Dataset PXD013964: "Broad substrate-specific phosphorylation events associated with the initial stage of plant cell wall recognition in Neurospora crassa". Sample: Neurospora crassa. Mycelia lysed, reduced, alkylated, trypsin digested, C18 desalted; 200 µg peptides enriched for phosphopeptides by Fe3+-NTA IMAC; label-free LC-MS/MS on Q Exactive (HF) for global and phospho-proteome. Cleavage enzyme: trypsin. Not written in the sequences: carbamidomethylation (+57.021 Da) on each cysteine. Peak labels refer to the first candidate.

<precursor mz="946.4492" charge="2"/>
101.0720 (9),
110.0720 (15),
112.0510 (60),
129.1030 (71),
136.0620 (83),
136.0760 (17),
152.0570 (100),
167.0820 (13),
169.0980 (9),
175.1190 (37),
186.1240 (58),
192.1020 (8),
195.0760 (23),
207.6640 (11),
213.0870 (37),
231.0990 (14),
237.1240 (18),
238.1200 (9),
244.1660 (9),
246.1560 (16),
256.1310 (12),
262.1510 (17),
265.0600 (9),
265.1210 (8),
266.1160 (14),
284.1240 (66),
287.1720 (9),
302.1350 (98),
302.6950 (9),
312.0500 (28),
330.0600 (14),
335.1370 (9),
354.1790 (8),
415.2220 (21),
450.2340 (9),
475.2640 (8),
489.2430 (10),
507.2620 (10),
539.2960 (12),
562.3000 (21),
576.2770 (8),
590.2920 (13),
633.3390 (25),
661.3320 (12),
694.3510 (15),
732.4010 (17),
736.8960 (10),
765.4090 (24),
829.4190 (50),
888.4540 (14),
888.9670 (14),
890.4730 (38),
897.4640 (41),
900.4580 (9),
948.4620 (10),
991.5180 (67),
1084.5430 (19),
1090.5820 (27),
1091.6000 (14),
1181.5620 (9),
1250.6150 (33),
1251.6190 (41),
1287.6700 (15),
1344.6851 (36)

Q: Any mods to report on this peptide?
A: Yes. To be listed: phosphorylation on S6.

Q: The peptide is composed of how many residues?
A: The peptide has 18 residues.

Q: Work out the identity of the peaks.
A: 991.5180: y10; 897.4640: parent-H3PO4++; 890.4730: y9; 175.1190: y1; 1344.6851: y14-H3PO4; 1090.5820: y11; 633.3390: y6; 765.4090: y16-H3PO4++; 562.3000: y5; 237.1240: a2; 136.0760: Imm-Y; 262.1510: y2; 732.4010: y7; 1287.6700: y13-H3PO4; 736.8960: y15-H3PO4++; 489.2430: b5-H2O; 507.2620: b5; 450.2340: b4; 287.1720: TGK internal; 101.0720: Imm-Q; 265.1210: b2; 475.2640: y4; 576.2770: b6-H3PO4

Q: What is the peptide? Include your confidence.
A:
1) YTGKGS(+79.97)QVTGTVASNVSR [very high, 99%]

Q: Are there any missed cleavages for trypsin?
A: The peptide has 1, after K4.